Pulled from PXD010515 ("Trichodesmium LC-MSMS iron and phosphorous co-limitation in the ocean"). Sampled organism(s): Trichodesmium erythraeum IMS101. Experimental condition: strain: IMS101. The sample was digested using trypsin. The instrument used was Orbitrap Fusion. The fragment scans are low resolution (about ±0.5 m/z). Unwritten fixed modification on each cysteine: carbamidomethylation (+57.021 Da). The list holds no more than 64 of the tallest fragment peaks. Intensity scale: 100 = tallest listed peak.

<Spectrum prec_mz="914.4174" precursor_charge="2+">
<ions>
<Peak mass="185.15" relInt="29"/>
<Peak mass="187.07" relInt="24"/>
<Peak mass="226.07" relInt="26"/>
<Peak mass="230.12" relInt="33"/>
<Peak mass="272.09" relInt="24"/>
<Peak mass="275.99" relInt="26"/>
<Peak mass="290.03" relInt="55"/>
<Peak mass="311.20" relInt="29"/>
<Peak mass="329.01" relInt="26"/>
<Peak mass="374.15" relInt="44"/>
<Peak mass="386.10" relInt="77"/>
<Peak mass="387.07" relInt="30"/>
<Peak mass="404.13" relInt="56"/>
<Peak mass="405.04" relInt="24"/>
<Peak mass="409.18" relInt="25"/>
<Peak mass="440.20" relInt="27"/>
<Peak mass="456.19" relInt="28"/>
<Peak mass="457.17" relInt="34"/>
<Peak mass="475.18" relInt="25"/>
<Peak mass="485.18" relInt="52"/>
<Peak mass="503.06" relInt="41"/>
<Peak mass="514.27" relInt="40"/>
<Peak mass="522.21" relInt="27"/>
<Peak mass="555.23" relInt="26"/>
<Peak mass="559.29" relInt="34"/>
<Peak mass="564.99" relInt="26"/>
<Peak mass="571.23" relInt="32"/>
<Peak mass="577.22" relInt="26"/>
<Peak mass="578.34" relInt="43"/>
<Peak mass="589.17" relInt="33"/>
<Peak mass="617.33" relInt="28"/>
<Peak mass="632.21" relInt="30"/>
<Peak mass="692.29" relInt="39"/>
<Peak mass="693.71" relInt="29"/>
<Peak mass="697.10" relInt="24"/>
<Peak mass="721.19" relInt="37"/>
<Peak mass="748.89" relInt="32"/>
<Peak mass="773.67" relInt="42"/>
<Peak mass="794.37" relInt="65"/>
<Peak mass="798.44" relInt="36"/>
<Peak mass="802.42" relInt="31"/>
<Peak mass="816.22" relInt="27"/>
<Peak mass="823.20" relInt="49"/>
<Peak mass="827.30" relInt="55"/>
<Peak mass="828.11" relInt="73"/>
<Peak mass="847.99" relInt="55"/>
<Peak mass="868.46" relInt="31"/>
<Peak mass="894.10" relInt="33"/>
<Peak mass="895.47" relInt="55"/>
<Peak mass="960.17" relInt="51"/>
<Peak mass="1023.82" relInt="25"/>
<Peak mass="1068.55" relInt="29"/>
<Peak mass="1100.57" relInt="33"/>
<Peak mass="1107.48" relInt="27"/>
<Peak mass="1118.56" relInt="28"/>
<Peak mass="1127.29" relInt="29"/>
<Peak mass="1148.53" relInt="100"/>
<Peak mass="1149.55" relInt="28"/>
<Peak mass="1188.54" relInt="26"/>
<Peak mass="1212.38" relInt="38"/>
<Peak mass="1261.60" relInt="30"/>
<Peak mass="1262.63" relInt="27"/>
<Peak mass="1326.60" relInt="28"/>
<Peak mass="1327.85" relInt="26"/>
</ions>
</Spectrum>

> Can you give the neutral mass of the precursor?
Taking the proton mass 1.00728 off the m/z and then multiplying by 2 gives 1826.820 Da.

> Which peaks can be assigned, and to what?
272.09 b2-H2O+, 290.03 b2+, 374.15 y3+, 386.10 b3-H2O+, 404.13 b3+, 475.18 a4+, 485.18 b4-H2O+, 503.06 b4+, 578.34 y5+, 1107.48 a10+, 1118.56 b10-NH3+, 1212.38 y11+

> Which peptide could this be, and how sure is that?
- ECNVIGLDFSDGM(ox)LNK (almost certain, 99%)